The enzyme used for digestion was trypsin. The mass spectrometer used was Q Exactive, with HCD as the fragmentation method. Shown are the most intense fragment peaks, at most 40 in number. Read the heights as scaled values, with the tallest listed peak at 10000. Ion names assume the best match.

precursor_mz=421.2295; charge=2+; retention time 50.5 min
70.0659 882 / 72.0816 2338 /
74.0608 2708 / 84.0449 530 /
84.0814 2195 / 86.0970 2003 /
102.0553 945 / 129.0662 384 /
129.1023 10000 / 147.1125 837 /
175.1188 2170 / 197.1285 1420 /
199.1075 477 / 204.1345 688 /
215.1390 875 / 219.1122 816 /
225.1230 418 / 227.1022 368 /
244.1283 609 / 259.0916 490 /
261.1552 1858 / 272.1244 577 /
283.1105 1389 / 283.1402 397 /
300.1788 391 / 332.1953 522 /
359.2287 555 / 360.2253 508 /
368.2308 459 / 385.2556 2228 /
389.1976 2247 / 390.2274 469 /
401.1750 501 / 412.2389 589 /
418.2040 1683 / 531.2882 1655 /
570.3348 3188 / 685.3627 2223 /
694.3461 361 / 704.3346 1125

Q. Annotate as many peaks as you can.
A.
m/z 70.0659: imm. P
m/z 72.0816: imm. V
m/z 84.0449: imm. Q-NH3
m/z 86.0970: imm. L/I
m/z 129.1023: a1
m/z 175.1188: y1
m/z 244.1283: a2
m/z 272.1244: b2
m/z 283.1402: internal GQP
m/z 368.2308: y3-NH3
m/z 385.2556: y3
m/z 570.3348: y5
m/z 685.3627: y6

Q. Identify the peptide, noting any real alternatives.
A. (+57.02)-VDGQPLR (85%)

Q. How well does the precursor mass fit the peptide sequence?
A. theoretical_mz=421.2300; error=-1.1 ppm.

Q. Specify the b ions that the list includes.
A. b2.